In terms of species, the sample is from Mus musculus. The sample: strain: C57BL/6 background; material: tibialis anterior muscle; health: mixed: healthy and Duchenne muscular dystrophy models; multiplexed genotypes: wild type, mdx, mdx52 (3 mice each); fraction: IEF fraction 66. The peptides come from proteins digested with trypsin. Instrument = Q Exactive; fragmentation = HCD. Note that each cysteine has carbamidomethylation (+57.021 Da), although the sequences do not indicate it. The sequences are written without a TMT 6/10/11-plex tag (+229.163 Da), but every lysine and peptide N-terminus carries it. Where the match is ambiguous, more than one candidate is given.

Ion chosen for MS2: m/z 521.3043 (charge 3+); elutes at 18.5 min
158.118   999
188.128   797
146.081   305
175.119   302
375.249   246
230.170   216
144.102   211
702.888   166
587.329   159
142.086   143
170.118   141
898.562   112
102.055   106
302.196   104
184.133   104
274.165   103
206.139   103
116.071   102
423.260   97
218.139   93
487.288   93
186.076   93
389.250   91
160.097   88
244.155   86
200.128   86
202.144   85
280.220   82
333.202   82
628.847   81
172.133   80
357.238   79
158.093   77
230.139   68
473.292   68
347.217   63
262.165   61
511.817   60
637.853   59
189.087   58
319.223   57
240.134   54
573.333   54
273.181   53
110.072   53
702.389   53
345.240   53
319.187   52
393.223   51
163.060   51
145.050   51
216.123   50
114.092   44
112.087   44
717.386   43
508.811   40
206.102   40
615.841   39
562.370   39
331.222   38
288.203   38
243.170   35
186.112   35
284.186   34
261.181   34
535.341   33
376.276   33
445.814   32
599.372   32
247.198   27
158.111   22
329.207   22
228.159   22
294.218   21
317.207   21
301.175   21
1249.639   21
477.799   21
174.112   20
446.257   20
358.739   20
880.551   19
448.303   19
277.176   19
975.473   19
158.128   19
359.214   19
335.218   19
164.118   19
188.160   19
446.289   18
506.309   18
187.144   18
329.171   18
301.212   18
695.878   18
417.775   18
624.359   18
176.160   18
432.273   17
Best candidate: KEEQAETLR
Probability: 0.90
Also possible: nothing close
Theoretical neutral mass: 1560.8877 Da | Explained intensity: 18% | Bonds covered: 7 of 8 | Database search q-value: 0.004 | Source protein: Microtubule-actin cross-linking factor 1, isoforms 1/2/3/4 (Macf1, Q9QXZ0) | Protein positions: 2120-2128 | Organism: Mus musculus
What each peak is:
y1	175.119
y2	288.203
y3	389.250
y6	717.386
y8	975.473
b1^2	294.218
b2^2	358.739
b3^2	423.260
b4^2	487.288
b6^2	587.329
b7^2	637.853
y1-NH3	158.093
b7-H2O^2	628.847
immonium E	102.055
immonium R-NH3	112.087
cleaved tag	230.170